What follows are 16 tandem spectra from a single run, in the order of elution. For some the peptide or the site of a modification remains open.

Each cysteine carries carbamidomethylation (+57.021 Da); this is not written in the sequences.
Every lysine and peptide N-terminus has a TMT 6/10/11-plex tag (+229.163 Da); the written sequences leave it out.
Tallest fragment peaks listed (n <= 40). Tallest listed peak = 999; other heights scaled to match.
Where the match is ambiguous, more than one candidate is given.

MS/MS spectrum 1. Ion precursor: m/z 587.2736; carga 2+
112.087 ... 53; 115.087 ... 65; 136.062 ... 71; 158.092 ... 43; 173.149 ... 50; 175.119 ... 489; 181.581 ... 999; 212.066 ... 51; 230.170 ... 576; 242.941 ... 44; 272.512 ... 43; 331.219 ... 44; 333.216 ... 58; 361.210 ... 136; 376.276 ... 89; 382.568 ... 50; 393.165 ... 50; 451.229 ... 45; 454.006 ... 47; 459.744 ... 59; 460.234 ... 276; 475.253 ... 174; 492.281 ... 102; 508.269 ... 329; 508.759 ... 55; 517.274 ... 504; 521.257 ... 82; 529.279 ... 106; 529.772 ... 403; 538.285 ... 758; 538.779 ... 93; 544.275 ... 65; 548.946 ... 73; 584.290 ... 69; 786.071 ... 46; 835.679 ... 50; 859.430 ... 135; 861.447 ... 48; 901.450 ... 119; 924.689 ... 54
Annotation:
- 112.087: Imm-R-NH3
- 158.092: y1-NH3
- 175.119: y1
- 230.170: intact tag
- 331.219: y2
- 333.216: a1
- 361.210: b1
- 451.229: b6-H3PO4++
- 475.253: b2
- 538.285: prec-H3PO4++
- 544.275: b3-H3PO4
- 901.450: b6-H3PO4
Leading candidate: MNS[Phospho]SNRR (55%); alternatively MNSS[Phospho]NRR (45%)
The fragments leave the site open.
Taxon: Plasmodium falciparum

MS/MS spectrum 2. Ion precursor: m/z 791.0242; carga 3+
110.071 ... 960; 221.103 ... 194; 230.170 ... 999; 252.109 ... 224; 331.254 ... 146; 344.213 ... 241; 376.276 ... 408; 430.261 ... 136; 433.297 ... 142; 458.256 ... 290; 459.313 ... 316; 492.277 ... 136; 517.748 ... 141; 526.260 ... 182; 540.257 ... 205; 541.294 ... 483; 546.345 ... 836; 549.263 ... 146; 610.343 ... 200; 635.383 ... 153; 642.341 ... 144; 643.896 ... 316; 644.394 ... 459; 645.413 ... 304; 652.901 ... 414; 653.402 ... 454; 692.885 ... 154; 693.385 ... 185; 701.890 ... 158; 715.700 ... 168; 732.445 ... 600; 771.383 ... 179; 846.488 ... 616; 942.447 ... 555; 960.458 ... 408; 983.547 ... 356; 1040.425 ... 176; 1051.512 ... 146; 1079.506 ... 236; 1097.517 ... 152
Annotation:
- 110.071: Imm-H
- 230.170: intact tag
- 344.213: b1
- 376.276: y1
- 430.261: a2
- 458.256: b2
- 459.313: y2-CH4SO
- 540.257: b8-H3PO4++
- 541.294: b3-H3PO4
- 546.345: y3-CH4SO
- 610.343: y3
- 642.341: b4-H3PO4
- 645.413: y4-CH4SO
- 732.445: y5-CH4SO
- 771.383: b5-H3PO4
- 846.488: y6-CH4SO
- 942.447: b7-H3PO4
- 983.547: y7-CH4SO
- 1040.425: b7
- 1079.506: b8-H3PO4
Leading candidate: NNT[Phospho]TEGNHM[Oxidation]HNSVSM[Oxidation]K (70%); alternatively NNTT[Phospho]EGNHM[Oxidation]HNSVSM[Oxidation]K (15%); alternatively NNTTEGNHM[Oxidation]HNS[Phospho]VSM[Oxidation]K (10%)
The fragments leave the site open.
Taxon: Plasmodium falciparum

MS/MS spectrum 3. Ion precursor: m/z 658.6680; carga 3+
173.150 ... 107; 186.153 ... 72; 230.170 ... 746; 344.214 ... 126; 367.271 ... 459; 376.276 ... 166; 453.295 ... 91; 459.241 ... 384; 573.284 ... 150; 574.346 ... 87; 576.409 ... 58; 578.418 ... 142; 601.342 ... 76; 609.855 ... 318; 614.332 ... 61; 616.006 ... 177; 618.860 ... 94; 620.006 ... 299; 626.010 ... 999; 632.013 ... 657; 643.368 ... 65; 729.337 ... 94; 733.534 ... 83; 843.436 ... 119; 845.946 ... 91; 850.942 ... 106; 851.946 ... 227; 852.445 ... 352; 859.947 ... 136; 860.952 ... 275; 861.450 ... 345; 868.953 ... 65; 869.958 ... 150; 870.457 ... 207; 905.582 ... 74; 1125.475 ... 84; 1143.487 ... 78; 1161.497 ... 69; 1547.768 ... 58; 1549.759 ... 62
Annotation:
- 230.170: intact tag
- 344.214: b1
- 367.271: y2++
- 376.276: y1
- 453.295: y4++
- 459.241: b2
- 573.284: b3
- 574.346: y6++
- 626.010: prec-H3PO4+++
- 729.337: b5-H3PO4
- 733.534: y2
- 905.582: y4
- 1143.487: b9-H3PO4
Leading candidate: NDNSS[Phospho]NQGDKK (60%); alternatively NDNS[Phospho]SNQGDKK (40%)
The fragments leave the site open.
Taxon: Plasmodium falciparum

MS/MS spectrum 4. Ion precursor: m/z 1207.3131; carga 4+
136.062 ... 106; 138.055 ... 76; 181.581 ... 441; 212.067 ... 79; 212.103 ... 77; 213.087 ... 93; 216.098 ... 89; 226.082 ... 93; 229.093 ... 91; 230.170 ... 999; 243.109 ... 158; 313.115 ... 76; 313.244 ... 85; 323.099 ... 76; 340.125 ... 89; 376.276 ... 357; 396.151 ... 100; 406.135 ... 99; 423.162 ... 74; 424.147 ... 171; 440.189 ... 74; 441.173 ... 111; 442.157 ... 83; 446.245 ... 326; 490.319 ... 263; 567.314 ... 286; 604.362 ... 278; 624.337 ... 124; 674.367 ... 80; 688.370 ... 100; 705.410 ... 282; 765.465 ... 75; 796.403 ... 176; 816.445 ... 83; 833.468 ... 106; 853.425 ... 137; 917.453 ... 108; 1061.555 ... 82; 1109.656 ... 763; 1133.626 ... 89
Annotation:
- 230.170: intact tag
- 376.276: y1
- 446.245: b2
- 490.319: y2
- 567.314: b6++
- 604.362: y3
- 624.337: b7++
- 688.370: b8++
- 705.410: y4
- 796.403: b10++
- 816.445: y5-NH3
- 833.468: y5
- 853.425: b11++
- 917.453: b12++
- 1061.555: y7
- 1133.626: b6
Leading candidate: TDNKTDNQTDNQTNNQTDNQTDNQTNNQTNNQTNNK (90%)
Intensity explained: 54%; Taxon: Plasmodium falciparum

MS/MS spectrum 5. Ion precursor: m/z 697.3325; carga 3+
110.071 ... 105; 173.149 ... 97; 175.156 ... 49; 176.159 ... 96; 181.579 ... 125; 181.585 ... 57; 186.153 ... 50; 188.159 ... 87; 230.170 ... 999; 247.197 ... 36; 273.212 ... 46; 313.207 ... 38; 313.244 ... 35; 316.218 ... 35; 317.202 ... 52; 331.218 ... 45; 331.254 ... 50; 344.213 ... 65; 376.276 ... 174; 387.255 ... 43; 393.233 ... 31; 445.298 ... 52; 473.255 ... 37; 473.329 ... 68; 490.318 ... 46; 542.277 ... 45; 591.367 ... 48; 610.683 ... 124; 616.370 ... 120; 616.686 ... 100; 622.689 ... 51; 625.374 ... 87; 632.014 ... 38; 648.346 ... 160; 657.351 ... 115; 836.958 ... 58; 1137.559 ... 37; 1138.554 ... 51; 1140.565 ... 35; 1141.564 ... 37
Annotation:
- 230.170: intact tag
- 316.218: a1
- 344.213: b1
- 376.276: y1
- 473.255: b2
- 490.318: y2
- 542.277: b3-H3PO4
- 591.367: y3
Leading candidate: NES[Phospho]M[Oxidation]KSS[Phospho]TTNK (30%); alternatively NES[Phospho]M[Oxidation]KS[Phospho]STTNK (25%); alternatively NES[Phospho]M[Oxidation]KSST[Phospho]TNK (20%); alternatively NESM[Oxidation]KS[Phospho]S[Phospho]TTNK (5%)
The fragments leave the site open.

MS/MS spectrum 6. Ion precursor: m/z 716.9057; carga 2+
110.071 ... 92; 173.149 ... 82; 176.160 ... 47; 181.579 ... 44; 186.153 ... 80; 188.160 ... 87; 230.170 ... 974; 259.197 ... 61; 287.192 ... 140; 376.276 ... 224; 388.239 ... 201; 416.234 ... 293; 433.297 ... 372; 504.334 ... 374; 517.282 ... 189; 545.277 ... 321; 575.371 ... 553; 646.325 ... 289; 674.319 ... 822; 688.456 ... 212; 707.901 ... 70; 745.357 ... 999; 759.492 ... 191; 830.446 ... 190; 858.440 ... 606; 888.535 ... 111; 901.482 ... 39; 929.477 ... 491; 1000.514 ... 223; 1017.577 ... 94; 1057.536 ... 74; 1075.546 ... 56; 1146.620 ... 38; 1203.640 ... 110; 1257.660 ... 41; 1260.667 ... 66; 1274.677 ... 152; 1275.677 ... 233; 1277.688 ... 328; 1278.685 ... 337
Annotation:
- 230.170: intact tag
- 259.197: a1
- 287.192: b1
- 376.276: y1
- 388.239: a2
- 416.234: b2
- 433.297: y2
- 504.334: y3
- 517.282: a3
- 545.277: b3
- 575.371: y4
- 646.325: a4
- 674.319: b4
- 688.456: y5
- 707.901: prec-H2O++
- 745.357: b5
- 759.492: y6
- 830.446: a6
- 858.440: b6
- 888.535: y7
- 901.482: a7
- 929.477: b7
- 1000.514: b8
- 1017.577: y8
- 1057.536: b9
- 1146.620: y9
Leading candidate: GEEEAIAAGK (99%)
Intensity explained: 82%; Taxon: Plasmodium falciparum

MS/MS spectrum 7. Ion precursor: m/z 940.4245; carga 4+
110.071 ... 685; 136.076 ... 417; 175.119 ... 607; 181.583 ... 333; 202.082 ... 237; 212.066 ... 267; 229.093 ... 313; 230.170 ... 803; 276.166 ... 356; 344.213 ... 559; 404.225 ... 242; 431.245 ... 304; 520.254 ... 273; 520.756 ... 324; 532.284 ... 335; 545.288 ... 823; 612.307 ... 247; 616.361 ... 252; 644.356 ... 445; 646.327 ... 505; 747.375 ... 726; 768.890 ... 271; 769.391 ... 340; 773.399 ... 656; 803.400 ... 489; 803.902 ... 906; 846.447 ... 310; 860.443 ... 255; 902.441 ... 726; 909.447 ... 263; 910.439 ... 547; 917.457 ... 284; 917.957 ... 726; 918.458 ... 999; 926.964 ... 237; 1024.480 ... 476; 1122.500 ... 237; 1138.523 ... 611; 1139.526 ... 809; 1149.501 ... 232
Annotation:
- 110.071: Imm-H
- 136.076: Imm-Y
- 175.119: y1
- 202.082: int SN
- 229.093: int NN
- 230.170: intact tag
- 276.166: y2
- 344.213: b1
- 404.225: y3
- 431.245: b2
- 520.254: b7++
- 520.756: b7++ isotope
- 532.284: y4
- 545.288: b3
- 616.361: a4
- 644.356: b4
- 646.327: y5
- 747.375: y6
- 768.890: b11++
- 769.391: b11++ isotope
- 773.399: b5
- 803.400: b12-H3PO4++
- 803.902: b12-H3PO4++ isotope
- 902.441: b6
- 910.439: y7
- 917.457: b14-H3PO4++
- 1024.480: y8
- 1138.523: y9
- 1139.526: y9 isotope
Leading candidate: NSNVEEHLRNNS[Phospho]IDM[Oxidation]NNSNINNYTNQQTR (98%)
Intensity explained: 78%

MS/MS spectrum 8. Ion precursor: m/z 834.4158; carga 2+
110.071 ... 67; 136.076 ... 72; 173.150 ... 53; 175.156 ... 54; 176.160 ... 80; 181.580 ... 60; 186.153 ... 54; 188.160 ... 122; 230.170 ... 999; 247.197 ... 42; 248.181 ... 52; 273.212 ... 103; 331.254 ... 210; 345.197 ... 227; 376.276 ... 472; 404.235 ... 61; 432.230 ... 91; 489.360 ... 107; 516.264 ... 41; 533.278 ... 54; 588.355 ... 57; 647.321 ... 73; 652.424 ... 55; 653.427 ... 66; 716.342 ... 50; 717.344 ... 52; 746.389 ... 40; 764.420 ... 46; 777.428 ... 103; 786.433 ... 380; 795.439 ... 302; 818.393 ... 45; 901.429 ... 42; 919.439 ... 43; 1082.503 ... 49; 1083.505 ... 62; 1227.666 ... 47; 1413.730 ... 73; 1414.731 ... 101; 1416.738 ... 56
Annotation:
- 136.076: Imm-Y
- 230.170: intact tag
- 345.197: b1
- 376.276: y1
- 404.235: a2
- 432.230: b2
- 489.360: y2
- 533.278: b3
- 647.321: b4
- 652.424: y3
- 716.342: b5-H3PO4
Leading candidate: DSTNS[Phospho]TTYIK (65%); alternatively DSTNSTT[Phospho]YIK (20%); alternatively DSTNST[Phospho]TYIK (15%)
The fragments leave the site open.
Taxon: Plasmodium falciparum

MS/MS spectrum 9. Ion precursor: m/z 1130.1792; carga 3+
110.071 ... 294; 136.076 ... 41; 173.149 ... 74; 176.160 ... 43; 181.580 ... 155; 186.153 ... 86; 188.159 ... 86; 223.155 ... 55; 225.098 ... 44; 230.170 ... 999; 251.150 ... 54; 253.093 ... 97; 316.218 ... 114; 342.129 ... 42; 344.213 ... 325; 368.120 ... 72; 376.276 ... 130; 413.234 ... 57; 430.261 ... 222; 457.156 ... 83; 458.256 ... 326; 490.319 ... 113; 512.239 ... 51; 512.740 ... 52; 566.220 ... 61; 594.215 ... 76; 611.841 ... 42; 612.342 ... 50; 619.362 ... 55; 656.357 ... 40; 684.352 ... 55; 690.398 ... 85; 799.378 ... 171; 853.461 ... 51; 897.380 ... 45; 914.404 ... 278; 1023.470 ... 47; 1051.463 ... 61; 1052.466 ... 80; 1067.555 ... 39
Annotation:
- 110.071: Imm-H
- 136.076: Imm-Y
- 223.155: int HI-CO
- 225.098: int DH-CO
- 230.170: intact tag
- 251.150: int HI
- 253.093: int DH
- 316.218: a1
- 342.129: int PED
- 344.213: b1
- 368.120: int DDH
- 376.276: y1
- 430.261: a2
- 457.156: int PEDD
- 458.256: b2
- 490.319: y2
- 594.215: int PEDDH
- 611.841: y8++
- 612.342: y8++ isotope
- 619.362: y3
- 656.357: a4
- 684.352: b4
- 690.398: y4
- 799.378: b5
- 853.461: y5
- 897.380: b6-NH3
- 914.404: b6
- 1023.470: a7
- 1051.463: b7
- 1052.466: b7 isotope
Leading candidate: NNPEDDHITNNNYS[Phospho]NDVNRYAENK (45%); alternatively NNPEDDHIT[Phospho]NNNYSNDVNRYAENK (35%); alternatively NNPEDDHITNNNY[Phospho]SNDVNRYAENK (20%)
The fragments leave the site open.
Taxon: Plasmodium falciparum

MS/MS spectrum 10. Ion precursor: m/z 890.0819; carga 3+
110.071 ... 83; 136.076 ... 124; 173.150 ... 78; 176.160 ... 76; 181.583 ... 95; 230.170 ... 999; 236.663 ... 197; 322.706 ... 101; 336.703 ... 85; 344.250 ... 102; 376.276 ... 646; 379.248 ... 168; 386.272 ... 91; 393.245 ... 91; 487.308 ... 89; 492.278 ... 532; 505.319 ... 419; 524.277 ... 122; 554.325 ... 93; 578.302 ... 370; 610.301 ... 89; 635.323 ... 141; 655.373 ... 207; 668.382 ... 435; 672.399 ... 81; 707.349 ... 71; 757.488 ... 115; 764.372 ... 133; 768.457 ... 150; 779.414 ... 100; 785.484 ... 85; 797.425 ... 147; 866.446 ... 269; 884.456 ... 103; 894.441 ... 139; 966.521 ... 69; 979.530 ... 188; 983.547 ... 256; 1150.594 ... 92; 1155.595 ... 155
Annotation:
- 136.076: Imm-Y
- 230.170: intact tag
- 336.703: b4++
- 376.276: y1
- 386.272: b1
- 393.245: b5++
- 487.308: y2-H2O
- 505.319: y2
- 524.277: b7++
- 554.325: b3-NH3
- 610.301: b9++
- 655.373: b4-NH3
- 668.382: y3
- 672.399: b4
- 757.488: a5
- 768.457: b5-NH3
- 779.414: y4-H2O
- 785.484: b5
- 797.425: y4
- 866.446: y5-H3PO4
- 979.530: y6-H3PO4
- 983.547: b7-CH4SO
- 1150.594: y8-H3PO4
- 1155.595: b9-CH4SO
Leading candidate: RNATLM[Oxidation]DGDNSGNLS[Phospho]EYEK (90%); alternatively RNATLM[Oxidation]DGDNS[Phospho]GNLSEYEK (5%)
The fragments leave the site open.
Intensity explained: 68%; Taxon: Plasmodium falciparum

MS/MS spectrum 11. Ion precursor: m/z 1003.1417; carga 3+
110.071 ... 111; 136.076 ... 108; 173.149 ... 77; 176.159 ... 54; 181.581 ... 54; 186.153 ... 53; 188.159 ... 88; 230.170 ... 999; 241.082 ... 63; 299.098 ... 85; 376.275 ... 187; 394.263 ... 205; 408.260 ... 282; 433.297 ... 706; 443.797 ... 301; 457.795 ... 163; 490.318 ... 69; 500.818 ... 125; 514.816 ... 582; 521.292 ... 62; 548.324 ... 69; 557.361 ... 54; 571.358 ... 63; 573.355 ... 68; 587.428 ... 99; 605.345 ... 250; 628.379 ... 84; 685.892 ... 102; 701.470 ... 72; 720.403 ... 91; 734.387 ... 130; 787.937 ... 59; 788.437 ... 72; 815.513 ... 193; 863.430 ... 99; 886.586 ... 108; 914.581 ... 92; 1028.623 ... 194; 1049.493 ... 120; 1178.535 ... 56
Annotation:
- 136.076: Imm-Y
- 230.170: intact tag
- 376.275: y1
- 408.260: b3++
- 433.297: y2
- 457.795: b4++
- 514.816: b5++
- 548.324: y3
- 571.358: b6++
- 587.428: b1
- 605.345: y4
- 628.379: b7++
- 685.892: b8++
- 701.470: b2
- 720.403: b9-H3PO4++
- 734.387: y5
- 815.513: b3
- 863.430: y6
- 886.586: a4
- 914.581: b4
- 1028.623: b5
- 1049.493: y8
- 1178.535: y9
Leading candidate: KNNVNINDS[Phospho]YEEGEEEGDGK (90%); alternatively KNNVNINDSY[Phospho]EEGEEEGDGK (5%)
The fragments leave the site open.
Intensity explained: 75%; Taxon: Plasmodium falciparum

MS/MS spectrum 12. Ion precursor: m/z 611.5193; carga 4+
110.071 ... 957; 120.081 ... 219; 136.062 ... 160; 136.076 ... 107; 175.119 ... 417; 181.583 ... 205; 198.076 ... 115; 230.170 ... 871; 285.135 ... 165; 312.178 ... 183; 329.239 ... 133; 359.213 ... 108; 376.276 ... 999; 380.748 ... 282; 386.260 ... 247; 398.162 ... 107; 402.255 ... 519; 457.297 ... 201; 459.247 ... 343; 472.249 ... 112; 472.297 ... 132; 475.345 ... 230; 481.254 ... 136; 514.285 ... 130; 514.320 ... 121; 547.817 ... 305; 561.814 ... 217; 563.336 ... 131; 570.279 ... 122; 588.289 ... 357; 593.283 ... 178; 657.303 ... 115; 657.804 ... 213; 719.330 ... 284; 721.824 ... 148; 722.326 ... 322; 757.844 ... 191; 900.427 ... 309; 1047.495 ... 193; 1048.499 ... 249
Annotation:
- 110.071: Imm-H
- 120.081: Imm-F
- 175.119: y1
- 230.170: intact tag
- 285.135: int FH
- 312.178: y2
- 329.239: b1
- 386.260: b2
- 457.297: b3
- 459.247: y3
- 514.320: b4
- 570.279: y4-H2O
- 588.289: y4
- 657.303: b11-H3PO4++
- 719.330: y5
- 721.824: b12-H3PO4++
- 900.427: b8-H3PO4
- 1047.495: b9-H3PO4
- 1048.499: b9-H3PO4 isotope
Leading candidate: VGAGSDS[Phospho]DFHEEAIMEFHR (60%); alternatively VGAGS[Phospho]DSDFHEEAIMEFHR (40%)
The fragments leave the site open.
Taxon: Plasmodium falciparum

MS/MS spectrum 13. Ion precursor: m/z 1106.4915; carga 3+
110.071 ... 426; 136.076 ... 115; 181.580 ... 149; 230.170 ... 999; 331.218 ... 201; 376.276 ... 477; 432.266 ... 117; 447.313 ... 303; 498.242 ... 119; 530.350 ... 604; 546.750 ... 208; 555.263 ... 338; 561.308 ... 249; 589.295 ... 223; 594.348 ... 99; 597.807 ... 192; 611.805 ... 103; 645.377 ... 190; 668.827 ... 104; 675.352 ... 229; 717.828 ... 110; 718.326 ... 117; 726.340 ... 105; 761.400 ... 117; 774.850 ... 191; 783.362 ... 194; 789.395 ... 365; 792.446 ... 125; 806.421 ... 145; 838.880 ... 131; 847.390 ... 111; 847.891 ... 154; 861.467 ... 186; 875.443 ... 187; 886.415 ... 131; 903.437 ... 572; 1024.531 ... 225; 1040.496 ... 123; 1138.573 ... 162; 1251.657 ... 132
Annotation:
- 110.071: Imm-H
- 136.076: Imm-Y
- 230.170: intact tag
- 331.218: b1
- 376.276: y1
- 432.266: b2
- 447.313: y2
- 530.350: y3-CH4SO
- 555.263: b8-H3PO4++
- 561.308: b3
- 594.348: y3
- 611.805: b9-H3PO4++
- 645.377: y4-CH4SO
- 668.827: b10-H3PO4++
- 675.352: b4
- 726.340: b11-H3PO4++
- 761.400: a5
- 783.362: b12-H3PO4++
- 789.395: b5
- 792.446: y5-CH4SO
- 847.390: b13-H3PO4++
- 847.891: b13-H3PO4++ isotope
- 875.443: a6
- 886.415: b6-NH3
- 903.437: b6
- 1040.496: b7
Leading candidate: TTENNNHS[Phospho]LNDNQLLNYS[Phospho]FDM[Oxidation]AK (55%); alternatively TTENNNHS[Phospho]LNDNQLLNY[Phospho]SFDM[Oxidation]AK (45%)
The fragments leave the site open.
Taxon: Plasmodium falciparum

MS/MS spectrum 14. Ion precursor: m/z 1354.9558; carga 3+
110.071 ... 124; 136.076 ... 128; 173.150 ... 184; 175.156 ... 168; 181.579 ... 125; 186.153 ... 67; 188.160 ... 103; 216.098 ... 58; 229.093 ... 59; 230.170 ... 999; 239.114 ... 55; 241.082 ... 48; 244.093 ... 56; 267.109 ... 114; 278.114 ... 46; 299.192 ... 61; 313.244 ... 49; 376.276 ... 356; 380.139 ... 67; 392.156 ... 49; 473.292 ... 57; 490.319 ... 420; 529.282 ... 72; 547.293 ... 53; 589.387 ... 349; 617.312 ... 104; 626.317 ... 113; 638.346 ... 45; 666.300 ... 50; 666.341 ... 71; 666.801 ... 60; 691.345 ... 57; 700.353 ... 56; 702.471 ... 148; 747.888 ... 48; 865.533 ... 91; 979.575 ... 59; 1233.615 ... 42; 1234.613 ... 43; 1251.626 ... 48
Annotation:
- 110.071: Imm-H
- 136.076: Imm-Y
- 216.098: int NT
- 229.093: int NN
- 230.170: intact tag
- 239.114: int EH-CO
- 244.093: int NE
- 267.109: int EH
- 278.114: int YN
- 376.276: y1
- 392.156: int NNY
- 473.292: y2-NH3
- 490.319: y2
- 529.282: b3-H3PO4
- 589.387: y3
- 626.317: b9-H3PO4++
- 666.300: b9-H2O++
- 666.341: b4-H3PO4
- 666.801: b9-H2O++ isotope
- 702.471: y4
- 865.533: y5
- 979.575: y6
- 1251.626: b9-H3PO4
Leading candidate: S[Phospho]TEHLRSNDFIISS[Phospho]YNEEENNTNNYIVNK (20%); alternatively S[Phospho]TEHLRSNDFIIS[Phospho]SYNEEENNTNNYIVNK (20%); alternatively S[Phospho]TEHLRSNDFIISSYNEEENNT[Phospho]NNYIVNK (10%); alternatively S[Phospho]TEHLRSNDFIISSY[Phospho]NEEENNTNNYIVNK (5%)
The fragments leave the site open.

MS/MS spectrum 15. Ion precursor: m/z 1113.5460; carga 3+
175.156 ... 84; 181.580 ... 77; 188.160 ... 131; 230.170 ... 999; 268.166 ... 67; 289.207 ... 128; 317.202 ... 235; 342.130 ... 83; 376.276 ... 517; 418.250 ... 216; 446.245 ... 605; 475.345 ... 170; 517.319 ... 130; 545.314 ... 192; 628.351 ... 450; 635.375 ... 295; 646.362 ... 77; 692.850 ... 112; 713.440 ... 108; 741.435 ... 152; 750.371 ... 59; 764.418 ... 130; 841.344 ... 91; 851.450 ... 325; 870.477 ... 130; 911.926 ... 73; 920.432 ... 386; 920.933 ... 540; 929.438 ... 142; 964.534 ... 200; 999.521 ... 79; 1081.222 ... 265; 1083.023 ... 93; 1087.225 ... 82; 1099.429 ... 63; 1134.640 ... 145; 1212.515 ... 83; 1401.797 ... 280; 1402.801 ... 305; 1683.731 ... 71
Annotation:
- 230.170: intact tag
- 268.166: int GPL
- 289.207: a1
- 317.202: b1
- 342.130: int PED
- 376.276: y1
- 418.250: a2
- 446.245: b2
- 475.345: y2
- 517.319: a3
- 545.314: b3
- 628.351: b4-H3PO4
- 635.375: y3
- 692.850: b10-H3PO4++
- 741.435: b5-H3PO4
- 764.418: y4
- 851.450: y5
- 870.477: b6-H3PO4
- 920.432: b14-H3PO4++
- 920.933: b14-H3PO4++ isotope
- 964.534: y6
- 999.521: b7-H3PO4
- 1134.640: y8
- 1401.797: y11
- 1402.801: y11 isotope
Leading candidate: SEVT[Phospho]IEENRDNPEDGPLGLLSECVK (99%)
Intensity explained: 82%; Taxon: Plasmodium falciparum

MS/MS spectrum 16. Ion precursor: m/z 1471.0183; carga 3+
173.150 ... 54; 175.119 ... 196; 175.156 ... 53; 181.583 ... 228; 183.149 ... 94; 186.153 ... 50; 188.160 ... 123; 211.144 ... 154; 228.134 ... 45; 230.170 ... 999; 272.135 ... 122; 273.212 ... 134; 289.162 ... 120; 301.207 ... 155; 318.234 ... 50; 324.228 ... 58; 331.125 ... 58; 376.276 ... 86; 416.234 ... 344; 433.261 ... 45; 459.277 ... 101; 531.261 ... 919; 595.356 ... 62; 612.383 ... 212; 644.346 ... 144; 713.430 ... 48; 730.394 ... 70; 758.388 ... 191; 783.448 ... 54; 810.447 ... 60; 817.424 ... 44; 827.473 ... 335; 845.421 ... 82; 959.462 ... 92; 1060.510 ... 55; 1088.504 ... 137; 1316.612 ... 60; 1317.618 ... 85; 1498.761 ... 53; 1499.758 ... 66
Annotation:
- 175.119: y1
- 183.149: int PL-CO
- 211.144: int PL
- 228.134: int LN
- 230.170: intact tag
- 272.135: y2-NH3
- 273.212: a1
- 289.162: y2
- 301.207: b1
- 324.228: int PLI
- 331.125: int SNE
- 416.234: b2
- 531.261: b3
- 595.356: y5-NH3
- 612.383: y5
- 644.346: b4
- 713.430: y6
- 730.394: a5
- 758.388: b5
- 810.447: y7-NH3
- 817.424: a6
- 827.473: y7
- 845.421: b6
- 959.462: b7
- 1060.510: a8
- 1088.504: b8
- 1316.612: b10
- 1317.618: b10 isotope
- 1498.761: y13
- 1499.758: y13 isotope
Leading candidate: ADDLNSNELDNTLS[Phospho]VS[Phospho]KTFDDNNNLTDNTPLINR (20%); alternatively ADDLNSNELDNT[Phospho]LSVS[Phospho]KTFDDNNNLTDNTPLINR (15%); alternatively ADDLNSNELDNT[Phospho]LS[Phospho]VSKTFDDNNNLTDNTPLINR (15%); alternatively ADDLNSNELDNTLS[Phospho]VSKT[Phospho]FDDNNNLTDNTPLINR (15%)
The fragments leave the site open.

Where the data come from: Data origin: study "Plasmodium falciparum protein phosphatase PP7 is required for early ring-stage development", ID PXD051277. The sample under study is from Plasmodium falciparum 3D7. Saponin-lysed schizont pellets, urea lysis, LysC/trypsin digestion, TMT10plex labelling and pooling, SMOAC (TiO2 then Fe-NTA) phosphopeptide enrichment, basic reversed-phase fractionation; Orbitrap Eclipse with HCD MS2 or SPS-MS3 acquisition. The sample: strain: 3D7 DiCre PP7-HA:loxP; material: schizonts (saponin-lysed parasite pellet); medium: RPMI 1640 with Albumax II in human erythrocytes; extract: SMOAC phosphopeptide enrichment, basic reversed-phase fractionation; tmt channels: vehicle (DMSO) vs rapamycin-induced PP7 disruption, 5 each; fraction: fraction 4. Protease used: trypsin. Acquired on Orbitrap Eclipse with HCD.